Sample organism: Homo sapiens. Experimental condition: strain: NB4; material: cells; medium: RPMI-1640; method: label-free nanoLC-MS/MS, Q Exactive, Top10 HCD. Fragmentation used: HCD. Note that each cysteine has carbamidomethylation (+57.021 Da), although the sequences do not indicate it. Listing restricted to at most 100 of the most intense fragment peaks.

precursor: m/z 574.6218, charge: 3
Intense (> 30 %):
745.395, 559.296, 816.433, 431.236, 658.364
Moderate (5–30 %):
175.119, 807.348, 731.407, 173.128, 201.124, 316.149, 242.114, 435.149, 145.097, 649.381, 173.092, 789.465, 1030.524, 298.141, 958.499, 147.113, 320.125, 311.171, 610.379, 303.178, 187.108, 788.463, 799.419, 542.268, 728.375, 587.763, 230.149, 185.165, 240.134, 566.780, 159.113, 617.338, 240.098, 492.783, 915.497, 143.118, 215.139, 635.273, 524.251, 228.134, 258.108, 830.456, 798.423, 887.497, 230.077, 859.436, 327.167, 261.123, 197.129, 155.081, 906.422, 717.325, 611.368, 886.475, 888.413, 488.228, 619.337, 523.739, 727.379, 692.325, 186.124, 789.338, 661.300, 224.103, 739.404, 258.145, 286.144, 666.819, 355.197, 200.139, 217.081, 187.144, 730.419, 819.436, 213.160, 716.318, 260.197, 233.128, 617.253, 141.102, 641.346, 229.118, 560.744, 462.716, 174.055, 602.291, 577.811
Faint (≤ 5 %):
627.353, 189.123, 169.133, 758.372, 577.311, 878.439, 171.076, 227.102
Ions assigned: 175.119 -> y(1); 303.178 -> y(2); 431.236 -> y(3); 559.296 -> y(4); 658.364 -> y(5); 745.395 -> y(6); 816.433 -> y(7); 915.497 -> y(8); 1030.524 -> y(9); 173.092 -> b(2); 692.325 -> b(7); 807.348 -> b(8); 906.422 -> b(9); 542.268 -> y(4)-NH3; 727.379 -> y(6)-H2O; 728.375 -> y(6)-NH3; 798.423 -> y(7)-H2O; 666.819 -> y(12)-NH3++; 155.081 -> b(2)-H2O; 242.114 -> b(3)-H2O; 355.197 -> b(4)-H2O; 789.338 -> b(8)-H2O; 888.413 -> b(9)-H2O; 145.097 -> a(2); 159.113 -> int SV-CO; 173.128 -> int SL-CO; 187.108 -> int SV; 200.139 -> int VQ-CO; 201.124 -> int SL; 228.134 -> int VQ; 229.118 -> int LD; 240.134 -> int VAS-H2O; 258.145 -> int VAS; 298.141 -> int SLD-H2O; 316.149 -> int SLD; 320.125 -> int DGF; 435.149 -> int DGFD
Proposed peptides:
1. ATSLDGFDVASVQQQR 0.99
PTMs: none
Calculated mass: 1720.8380 Da
Precursor error: +3.2 ppm
Explained intensity: 58%
From protein: Perilipin-3 (PLIN3, O60664)
Residues: 215-230
Taxon: Homo sapiens
Residues the ladder does not order: A1-T2, S3-F7